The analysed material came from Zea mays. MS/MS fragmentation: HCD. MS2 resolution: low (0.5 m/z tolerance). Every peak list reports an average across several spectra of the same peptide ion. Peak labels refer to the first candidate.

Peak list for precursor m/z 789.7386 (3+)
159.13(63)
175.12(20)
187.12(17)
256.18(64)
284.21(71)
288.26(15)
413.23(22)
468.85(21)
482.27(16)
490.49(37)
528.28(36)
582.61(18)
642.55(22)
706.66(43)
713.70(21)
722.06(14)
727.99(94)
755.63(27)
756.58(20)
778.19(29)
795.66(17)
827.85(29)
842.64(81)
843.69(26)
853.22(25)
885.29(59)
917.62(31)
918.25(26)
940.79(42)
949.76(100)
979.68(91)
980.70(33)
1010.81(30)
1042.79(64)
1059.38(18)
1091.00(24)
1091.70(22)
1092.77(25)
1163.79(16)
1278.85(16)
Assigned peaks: 159.13 [imm. W], 175.12 [y1+], 187.12 [b2+], 256.18 [a3+], 284.21 [b3+], 288.26 [y2+], 490.49 [y8++], 582.61 [y10++], 642.55 [y5+], 713.70 [y12++], 727.99 [y18+++], 755.63 [y6+], 778.19 [y13++], 827.85 [y14++], 842.64 [y7+], 843.69 [y7+ isotope], 885.29 [y15++], 949.76 [y16++], 979.68 [y8+], 980.70 [y8+ isotope], 1042.79 [y17++], 1091.00 [y18++], 1092.77 [y9+], 1163.79 [y10+], 1278.85 [y11+]
Best match: SVPWEDVEM[Oxidation]DAIHSLQLILR
Chance of being right: 99%
PTMs: oxidation on M9; Molecular formula: C105H167N27O33S; Calculated monoisotopic mass: 2366.1940 Da; Bond coverage: 16 of 19; Residues the ladder does not order: S1-V2, Q16-I18